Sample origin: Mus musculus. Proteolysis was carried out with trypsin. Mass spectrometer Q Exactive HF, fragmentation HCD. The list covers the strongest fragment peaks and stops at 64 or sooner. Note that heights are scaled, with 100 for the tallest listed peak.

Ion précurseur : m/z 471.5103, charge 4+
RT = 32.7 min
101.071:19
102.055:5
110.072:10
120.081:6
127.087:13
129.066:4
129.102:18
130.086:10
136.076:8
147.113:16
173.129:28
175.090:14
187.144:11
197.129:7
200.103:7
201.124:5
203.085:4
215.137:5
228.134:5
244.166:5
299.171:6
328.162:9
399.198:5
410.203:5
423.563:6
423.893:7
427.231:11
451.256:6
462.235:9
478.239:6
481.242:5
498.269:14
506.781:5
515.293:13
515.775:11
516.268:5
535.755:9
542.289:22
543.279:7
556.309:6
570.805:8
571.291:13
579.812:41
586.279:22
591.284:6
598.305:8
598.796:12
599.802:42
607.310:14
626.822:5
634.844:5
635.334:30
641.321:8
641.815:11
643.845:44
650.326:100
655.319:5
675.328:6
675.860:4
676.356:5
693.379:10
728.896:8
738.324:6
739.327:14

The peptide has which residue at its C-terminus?
That is lysine (K).

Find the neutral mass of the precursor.
From (m/z − 1.00728) × 4 we get 1882.012 Da.

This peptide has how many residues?
Residues: 16.

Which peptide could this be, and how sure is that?
AQQVAVQEQEIARREK, 99%

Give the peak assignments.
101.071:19 immonium Q
102.055:5 immonium E
110.072:10 ?
120.081:6 ?
127.087:13 ?
129.066:4 ?
129.102:18 y1-H2O
130.086:10 y1-NH3
136.076:8 ?
147.113:16 y1
173.129:28 ?
175.090:14 ?
187.144:11 ?
197.129:7 ?
200.103:7 b2
201.124:5 ?
203.085:4 ?
215.137:5 ?
228.134:5 ?
244.166:5 ?
299.171:6 int(QVA)
328.162:9 b3
399.198:5 ?
410.203:5 b4-NH3
423.563:6 ?
423.893:7 ?
427.231:11 b4
451.256:6 ?
462.235:9 ?
478.239:6 ?
481.242:5 b5-NH3
498.269:14 b5
506.781:5 y8-NH3²⁺
515.293:13 y8²⁺
515.775:11 ?
516.268:5 ?
535.755:9 ?
542.289:22 ?
543.279:7 ?
556.309:6 ?
570.805:8 y9-H2O²⁺
571.291:13 ?
579.812:41 y9²⁺
586.279:22 ?
591.284:6 ?
598.305:8 ?
598.796:12 ?
599.802:42 ?
607.310:14 ?
626.822:5 ?
634.844:5 y10-H2O²⁺
635.334:30 y10-NH3²⁺
641.321:8 ?
641.815:11 ?
643.845:44 y10²⁺
650.326:100 ?
655.319:5 ?
675.328:6 ?
675.860:4 ?
676.356:5 ?
693.379:10 y11²⁺
728.896:8 y12²⁺
738.324:6 ?
739.327:14 ?

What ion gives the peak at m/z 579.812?
Peak m/z 579.812 -> y9²⁺: the last 9 residues (EQEIARREK), charge 2+.

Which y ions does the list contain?
y1, y8, y9, y10, y11 and y12.